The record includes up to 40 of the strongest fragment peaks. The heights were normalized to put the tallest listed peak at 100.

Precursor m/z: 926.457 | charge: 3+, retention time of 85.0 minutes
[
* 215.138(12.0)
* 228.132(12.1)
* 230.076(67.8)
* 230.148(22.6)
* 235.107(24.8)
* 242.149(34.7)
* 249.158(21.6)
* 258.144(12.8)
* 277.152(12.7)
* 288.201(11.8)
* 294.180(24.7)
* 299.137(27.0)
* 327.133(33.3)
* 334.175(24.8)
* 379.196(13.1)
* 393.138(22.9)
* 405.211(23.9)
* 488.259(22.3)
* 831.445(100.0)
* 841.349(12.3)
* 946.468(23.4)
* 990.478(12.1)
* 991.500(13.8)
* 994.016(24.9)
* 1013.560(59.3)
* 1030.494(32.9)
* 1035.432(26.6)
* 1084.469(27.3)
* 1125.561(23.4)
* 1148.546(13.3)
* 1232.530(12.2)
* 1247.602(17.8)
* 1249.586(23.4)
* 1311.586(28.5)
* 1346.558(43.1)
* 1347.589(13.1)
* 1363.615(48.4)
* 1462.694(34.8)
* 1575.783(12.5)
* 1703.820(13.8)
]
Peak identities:
m/z 242.149: int. LGA
m/z 277.152: y2-NH3+
m/z 294.180: y2+
m/z 334.175: int. GLY
m/z 405.211: int. YLGA
m/z 488.259: y3+
m/z 831.445: y6+
m/z 946.468: y7+
m/z 990.478: y17++
m/z 1232.530: y10-NH3+
m/z 1249.586: y10+
m/z 1363.615: y11+
m/z 1462.694: y12+
m/z 1575.783: y13+
m/z 1703.820: y15+
Peptide call: ATEGLYYYLGAIVNSSEDPFVH(cam)FK (confidence 40%) or anything else (confidence 60%)
Observed mass: 2776.349 Da

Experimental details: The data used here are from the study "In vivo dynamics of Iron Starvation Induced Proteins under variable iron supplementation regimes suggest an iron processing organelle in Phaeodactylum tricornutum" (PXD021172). Organism of origin: Phaeodactylum tricornutum. Recorded for this sample: material: cells. The digestion used trypsin. Data were collected on Q Exactive Plus.